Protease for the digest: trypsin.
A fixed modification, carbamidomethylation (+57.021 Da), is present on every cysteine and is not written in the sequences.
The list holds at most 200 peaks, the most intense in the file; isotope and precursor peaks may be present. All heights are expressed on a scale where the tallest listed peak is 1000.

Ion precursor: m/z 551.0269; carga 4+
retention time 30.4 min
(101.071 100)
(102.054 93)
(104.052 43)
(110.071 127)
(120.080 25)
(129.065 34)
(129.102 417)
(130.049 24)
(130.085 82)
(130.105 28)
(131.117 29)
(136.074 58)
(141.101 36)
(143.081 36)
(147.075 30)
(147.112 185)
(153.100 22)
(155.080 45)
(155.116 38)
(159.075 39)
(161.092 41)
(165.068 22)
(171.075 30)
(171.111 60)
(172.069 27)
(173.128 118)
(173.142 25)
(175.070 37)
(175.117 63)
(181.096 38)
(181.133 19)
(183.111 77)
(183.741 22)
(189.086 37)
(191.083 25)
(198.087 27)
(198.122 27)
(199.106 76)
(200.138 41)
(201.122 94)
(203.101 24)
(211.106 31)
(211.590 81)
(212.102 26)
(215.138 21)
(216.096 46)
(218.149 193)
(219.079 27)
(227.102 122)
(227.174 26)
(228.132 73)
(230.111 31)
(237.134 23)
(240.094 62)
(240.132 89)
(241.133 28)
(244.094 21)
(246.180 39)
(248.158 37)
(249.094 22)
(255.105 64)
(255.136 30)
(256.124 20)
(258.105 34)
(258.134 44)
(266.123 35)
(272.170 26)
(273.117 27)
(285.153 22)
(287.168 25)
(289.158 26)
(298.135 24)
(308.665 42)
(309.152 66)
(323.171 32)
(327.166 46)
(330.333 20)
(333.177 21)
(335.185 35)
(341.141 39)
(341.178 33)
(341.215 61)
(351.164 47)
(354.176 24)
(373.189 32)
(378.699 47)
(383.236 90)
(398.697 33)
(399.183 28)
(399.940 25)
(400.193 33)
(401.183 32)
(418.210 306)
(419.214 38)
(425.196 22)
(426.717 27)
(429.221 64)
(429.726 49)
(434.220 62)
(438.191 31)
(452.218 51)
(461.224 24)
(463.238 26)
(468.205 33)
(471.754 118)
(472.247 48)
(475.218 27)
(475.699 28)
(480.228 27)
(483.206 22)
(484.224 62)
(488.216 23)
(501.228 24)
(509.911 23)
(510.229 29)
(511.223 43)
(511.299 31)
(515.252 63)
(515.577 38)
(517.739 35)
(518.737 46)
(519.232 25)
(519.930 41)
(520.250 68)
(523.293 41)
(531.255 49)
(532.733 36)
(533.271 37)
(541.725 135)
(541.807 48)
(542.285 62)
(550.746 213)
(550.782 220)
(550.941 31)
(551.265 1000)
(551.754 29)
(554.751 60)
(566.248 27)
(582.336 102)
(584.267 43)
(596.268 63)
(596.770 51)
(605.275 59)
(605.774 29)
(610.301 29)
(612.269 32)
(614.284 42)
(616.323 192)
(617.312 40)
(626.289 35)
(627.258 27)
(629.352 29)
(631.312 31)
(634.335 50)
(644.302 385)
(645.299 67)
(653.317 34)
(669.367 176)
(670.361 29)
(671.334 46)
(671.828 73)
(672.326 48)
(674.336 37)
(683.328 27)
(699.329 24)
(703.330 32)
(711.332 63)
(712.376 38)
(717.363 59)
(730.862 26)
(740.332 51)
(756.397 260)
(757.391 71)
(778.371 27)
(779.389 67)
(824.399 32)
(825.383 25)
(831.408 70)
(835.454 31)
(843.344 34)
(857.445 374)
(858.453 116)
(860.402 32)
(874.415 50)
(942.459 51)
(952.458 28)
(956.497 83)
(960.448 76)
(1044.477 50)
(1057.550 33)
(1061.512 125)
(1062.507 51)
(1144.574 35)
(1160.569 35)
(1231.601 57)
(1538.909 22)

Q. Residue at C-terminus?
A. K = lysine.

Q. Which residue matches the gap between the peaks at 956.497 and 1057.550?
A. Gap 101.053: threonine (T), residue mass 101.048.

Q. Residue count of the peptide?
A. 21 residues.

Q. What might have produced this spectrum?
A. KSMAPEPTQSSTVTSSAQHVK (prob. 0.99)

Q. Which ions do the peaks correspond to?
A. imm Q (101.071), imm E (102.054), imm M (104.052), imm H (110.071), y(1)-H2O (129.102), y(1)-NH3 (130.085), y(1)-H2O iso1 (130.105), internal SS-CO (147.075), y(1) (147.112), internal SA (159.075), internal ST-CO (161.092), internal ST-H2O (171.075), internal TV-CO (173.128), internal SS (175.070), internal TV-H2O (183.111), internal ST (189.086), internal SM-CO (191.083), internal QS-H2O (198.087), b(2)-H2O (198.122), b(2)-NH3 (199.106), internal TV (201.122), internal TQ-H2O (212.102), internal QS (216.096), internal SM (219.079), internal PE (227.102), internal TQ (230.111), internal HV (237.134), y(2) (246.180), b(5)++ (258.134), internal QH (266.123), internal APE (298.135), internal PTQ-H2O (309.152), internal PTQ (327.166), y(6)++ (335.185), y(7)++ (378.699), y(3) (383.236), b(4)-H2O (400.193), b(4)-NH3 (401.183), b(4) (418.210), b(4) iso1 (419.214), internal PEPT (425.196), y(8)++ (429.221), y(8)++ iso1 (429.726), internal PTQSS (501.228), y(4) (511.299), b(5) (515.252), y(15)+++ (519.930), b(10)-H2O++ (520.250), y(5) (582.336), b(12)-H2O++ (614.284), y(12)++ (616.323), b(6)-H2O (626.289), b(6)-NH3 (627.258), b(6) (644.302), b(6) iso1 (645.299), y(6) (669.367), y(6) iso1 (670.361), y(13)-H2O++ (671.334), y(13)-NH3++ (671.828), y(13)-NH3++ iso1 (672.326), y(14)++ (730.862), y(7) (756.397), y(7) iso1 (757.391), y(15)++ (779.389), b(8)-H2O (824.399), b(8)-NH3 (825.383), y(8) (857.445), y(8) iso1 (858.453), b(9)-H2O (952.458), y(9) (956.497), y(10) (1057.550), y(11) (1144.574), y(12) (1231.601)

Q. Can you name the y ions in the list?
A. y1, y2, y3, y4, y5, y6, y7, y8, y9, y10, y11, y12, y14 and y15.

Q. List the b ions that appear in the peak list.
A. b4, b5 and b6.

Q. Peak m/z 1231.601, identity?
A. Peak m/z 1231.601 -> y(12): the last 12 residues (SSTVTSSAQHVK), charge 1+.